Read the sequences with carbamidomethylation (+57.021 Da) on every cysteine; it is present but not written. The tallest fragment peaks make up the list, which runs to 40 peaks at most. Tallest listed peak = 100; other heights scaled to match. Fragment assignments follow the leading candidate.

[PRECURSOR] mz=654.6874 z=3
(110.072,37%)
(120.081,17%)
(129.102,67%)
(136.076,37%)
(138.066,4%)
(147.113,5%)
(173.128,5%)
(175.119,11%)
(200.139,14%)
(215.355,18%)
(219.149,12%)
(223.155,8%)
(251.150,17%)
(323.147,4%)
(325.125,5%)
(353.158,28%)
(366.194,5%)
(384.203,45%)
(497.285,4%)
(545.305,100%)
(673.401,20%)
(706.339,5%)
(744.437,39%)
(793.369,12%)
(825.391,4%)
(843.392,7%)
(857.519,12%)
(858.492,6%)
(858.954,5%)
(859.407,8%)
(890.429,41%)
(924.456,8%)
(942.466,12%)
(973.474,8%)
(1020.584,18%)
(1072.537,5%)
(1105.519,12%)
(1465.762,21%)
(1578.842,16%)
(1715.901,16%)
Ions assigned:
110.072: immonium H
120.081: immonium F
136.076: immonium Y
175.119: y1
200.139: internal AK
219.149: a2
223.155: internal HL-CO
251.150: internal HL
366.194: b3-H2O
384.203: b3
497.285: b4
545.305: y5
673.401: y6
744.437: y7
825.391: b8-H2O
843.392: b8
857.519: y8
924.456: b9-H2O
942.466: b9
1020.584: y9
1105.519: b10
1465.762: y14
1578.842: y15
1715.901: y16
Putative peptide: FVHLGSDSVYLAKPVSSR
Confidence: 99%
Modified residues: none
Formula: C89H140N24O26
Error: +1.7 ppm
Explained intensity: 69%
From protein: Plastocyanin-like domain-containing protein (LOC100839694, I1HBL0)
Protein's organism: Brachypodium distachyon
Neutral mass: 1961.040 Da
Order taken from the database: F1-V2, G5-S8, P14-S17

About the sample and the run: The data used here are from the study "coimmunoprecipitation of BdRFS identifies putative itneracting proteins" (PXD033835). In terms of species, the sample is from Brachypodium distachyon. Experimental condition: material: leaf; health: healthy; extract: co-immunoprecipitation eluate, in-gel trypsin digest. Cleaved with trypsin. Measured on Q Exactive HF. Charge deconvolution was applied to those fragments whose charge was readable.